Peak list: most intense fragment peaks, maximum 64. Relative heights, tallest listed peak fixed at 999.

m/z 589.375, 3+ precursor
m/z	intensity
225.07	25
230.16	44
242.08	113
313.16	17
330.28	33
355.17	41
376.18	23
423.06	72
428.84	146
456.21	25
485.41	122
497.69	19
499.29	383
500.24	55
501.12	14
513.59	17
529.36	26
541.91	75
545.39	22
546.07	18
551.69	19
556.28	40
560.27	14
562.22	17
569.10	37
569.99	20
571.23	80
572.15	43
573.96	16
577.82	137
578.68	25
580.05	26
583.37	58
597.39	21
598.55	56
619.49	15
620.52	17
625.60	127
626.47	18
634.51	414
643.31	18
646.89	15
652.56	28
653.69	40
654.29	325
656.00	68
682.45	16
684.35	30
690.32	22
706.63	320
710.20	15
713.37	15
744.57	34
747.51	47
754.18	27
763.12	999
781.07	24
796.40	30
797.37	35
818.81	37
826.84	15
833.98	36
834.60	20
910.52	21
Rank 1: LQLTDLLIK(tmt)PVQR
Confidence: firm
Formula: C78[13C]4H145N20[15N]O21; Share of listed intensity explained: 67%; Bond coverage: 9 of 12; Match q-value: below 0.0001; Measured neutral mass: 1765.103 Da; Order not shown by the fragments: L1-Q2, P10-Q12
Fragment ions:
225.07	25	b2-NH3
230.16	44	?
242.08	113	b2
313.16	17	?
330.28	33	?
355.17	41	b3
376.18	23	?
423.06	72	?
428.84	146	y5++
456.21	25	b4
485.41	122	y6++
497.69	19	?
499.29	383	y4
500.24	55	y4 iso1
501.12	14	?
513.59	17	?
529.36	26	?
541.91	75	y7++
545.39	22	?
546.07	18	?
551.69	19	?
556.28	40	?
560.27	14	?
562.22	17	?
569.10	37	?
569.99	20	?
571.23	80	b5
572.15	43	?
573.96	16	?
577.82	137	?
578.68	25	?
580.05	26	?
583.37	58	?
597.39	21	?
598.55	56	y8++
619.49	15	?
620.52	17	?
625.60	127	b9-H2O++
626.47	18	?
634.51	414	b9++
643.31	18	?
646.89	15	?
652.56	28	?
653.69	40	?
654.29	325	?
656.00	68	y9++
682.45	16	?
684.35	30	b6
690.32	22	?
706.63	320	y10++
710.20	15	?
713.37	15	?
744.57	34	?
747.51	47	?
754.18	27	?
763.12	999	y11++
781.07	24	?
796.40	30	b12++
797.37	35	b7
818.81	37	?
826.84	15	?
833.98	36	?
834.60	20	?
910.52	21	b8

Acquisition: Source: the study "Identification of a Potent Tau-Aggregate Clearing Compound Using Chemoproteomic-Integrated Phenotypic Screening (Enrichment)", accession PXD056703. The sample material stems from Homo sapiens. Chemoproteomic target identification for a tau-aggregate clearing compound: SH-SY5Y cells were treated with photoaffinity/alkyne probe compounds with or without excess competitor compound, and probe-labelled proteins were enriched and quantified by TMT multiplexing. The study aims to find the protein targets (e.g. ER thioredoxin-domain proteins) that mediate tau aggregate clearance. Sample details: strain: SH-SY5Y; material: cell lysate; extract: streptavidin enrichment of probe-labelled proteins. enzyme=trypsin. Acquisition details: instrument Orbitrap Fusion Lumos, fragmentation CID. Low-resolution MS/MS; allow 0.5 m/z on fragment masses.